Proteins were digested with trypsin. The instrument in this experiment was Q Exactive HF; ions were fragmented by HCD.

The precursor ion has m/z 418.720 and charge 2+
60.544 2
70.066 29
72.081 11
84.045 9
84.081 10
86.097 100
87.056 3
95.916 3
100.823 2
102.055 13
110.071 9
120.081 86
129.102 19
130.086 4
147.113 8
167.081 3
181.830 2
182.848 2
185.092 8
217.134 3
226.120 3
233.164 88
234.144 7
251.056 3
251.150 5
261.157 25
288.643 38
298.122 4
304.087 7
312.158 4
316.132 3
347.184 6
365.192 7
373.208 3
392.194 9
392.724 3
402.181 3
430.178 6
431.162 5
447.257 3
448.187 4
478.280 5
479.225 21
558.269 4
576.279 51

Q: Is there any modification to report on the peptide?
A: Modifications to report: none.

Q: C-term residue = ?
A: Lysine (K).

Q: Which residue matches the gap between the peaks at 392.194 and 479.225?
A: The residue mass of serine (S) is 87.032, which matches the gap of 87.031.

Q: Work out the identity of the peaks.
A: imm P at 70.07, imm K-NH3 at 84.08, imm L/I at 86.10, imm N at 87.06, imm F at 120.08, y1-H2O at 129.10, y1-NH3 at 130.09, y1 at 147.11, internal PS-H2O at 167.08, internal PS at 185.09, a2 at 233.16, b2 at 261.16, y5++ at 288.64, internal PSM-H2O at 298.12, internal PSM at 316.13, y3 at 392.19, y4 at 479.23, b5-H2O at 558.27, b5 at 576.28

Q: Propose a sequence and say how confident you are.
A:
1. LFPSMNK - 0.99

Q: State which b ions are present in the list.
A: b2 and b5.

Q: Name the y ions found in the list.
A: y1, y3, y4 and y5.

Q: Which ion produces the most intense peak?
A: You are looking at imm L/I at m/z 86.097, which corresponds to the immonium ion of leucine or isoleucine.

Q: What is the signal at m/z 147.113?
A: m/z 147.113 is y1: the last residue (K), charge 1+.